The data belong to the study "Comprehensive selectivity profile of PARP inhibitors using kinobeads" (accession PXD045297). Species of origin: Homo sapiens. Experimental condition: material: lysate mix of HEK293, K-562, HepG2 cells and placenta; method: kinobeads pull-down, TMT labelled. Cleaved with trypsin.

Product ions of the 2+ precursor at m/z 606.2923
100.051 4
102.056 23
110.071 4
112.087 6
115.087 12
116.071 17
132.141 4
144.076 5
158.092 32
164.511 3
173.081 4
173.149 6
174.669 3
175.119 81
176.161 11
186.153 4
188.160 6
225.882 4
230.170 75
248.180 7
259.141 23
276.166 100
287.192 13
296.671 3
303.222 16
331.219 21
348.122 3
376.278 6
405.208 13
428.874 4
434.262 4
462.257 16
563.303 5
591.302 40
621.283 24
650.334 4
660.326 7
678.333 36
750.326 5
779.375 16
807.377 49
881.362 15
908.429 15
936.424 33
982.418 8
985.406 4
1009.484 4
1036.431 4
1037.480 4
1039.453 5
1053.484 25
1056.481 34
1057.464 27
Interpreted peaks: 175.119 (y1) | 276.166 (y2) | 405.208 (y3) | 621.283 (y5) | 750.326 (y6) | 881.362 (y7) | 331.219 (b1) | 462.257 (b2) | 591.302 (b3) | 678.333 (b4) | 807.377 (b5) | 936.424 (b6) | 158.092 (y1-NH3) | 259.141 (y2-NH3) | 660.326 (b4-H2O) | 303.222 (a1) | 434.262 (a2) | 563.303 (a3) | 650.334 (a4) | 779.375 (a5) | 348.122 (int MQ[+0.9840]S) | 102.056 (E immonium) | 112.087 (R-NH3 immonium) | 230.170 (whole tag)
Proposed peptide: [+229.1629]-TMQ[+0.9840]SEETR
Confidence: high
PTMs: a TMT 6/10/11-plex tag on the N-terminus and deamidation on Q3 | Formula: C45[13C]4H83N12[15N]O20S | Intensity explained: 72% | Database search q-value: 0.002 | Organism: Homo sapiens